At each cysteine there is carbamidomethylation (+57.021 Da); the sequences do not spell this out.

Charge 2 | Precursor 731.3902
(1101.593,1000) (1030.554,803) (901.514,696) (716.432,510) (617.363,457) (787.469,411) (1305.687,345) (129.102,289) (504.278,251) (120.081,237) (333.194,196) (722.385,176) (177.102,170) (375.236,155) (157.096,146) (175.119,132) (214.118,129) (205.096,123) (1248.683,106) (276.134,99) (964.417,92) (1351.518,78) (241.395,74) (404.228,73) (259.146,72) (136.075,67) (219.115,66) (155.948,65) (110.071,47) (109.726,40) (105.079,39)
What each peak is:
* 175.119 = y1 +R
* 375.236 = y3 +SL
* 504.278 = y4 +E
* 617.363 = y5 +L
* 716.432 = y6 +V
* 787.469 = y7 +A
* 901.514 = y8 +N
* 1030.554 = y9 +E
* 1101.593 = y10 +A
* 1305.687 = y12 +GF
* 157.096 = b2 +GV
* 214.118 = b3 +G
* 129.102 = a2
* 722.385 = p-H2O++
* 177.102 = int(GF-CO)
* 205.096 = int(GF)
* 219.115 = int(FA)
* 276.134 = int(GFA)
* 120.081 = imm. F
Assignment: GVGFAENAVLESLR (high, 99%)
PTMs: none
Molecular formula: C64H104N18O21
Monoisotopic mass: 1460.7623 Da
Explained intensity: 87%
Backbone bonds with an ion: 11 of 13
Species: Toxoplasma gondii

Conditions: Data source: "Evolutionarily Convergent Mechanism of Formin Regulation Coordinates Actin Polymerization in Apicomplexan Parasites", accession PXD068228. Species of origin: Toxoplasma gondii ME49. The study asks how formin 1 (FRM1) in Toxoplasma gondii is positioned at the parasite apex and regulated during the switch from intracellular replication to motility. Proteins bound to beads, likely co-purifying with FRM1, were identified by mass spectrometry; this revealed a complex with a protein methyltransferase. Sample conditions: strain: ME49; extract: in-gel tryptic digest. Proteolysis: trypsin. What were the spectra measured on? Orbitrap Eclipse.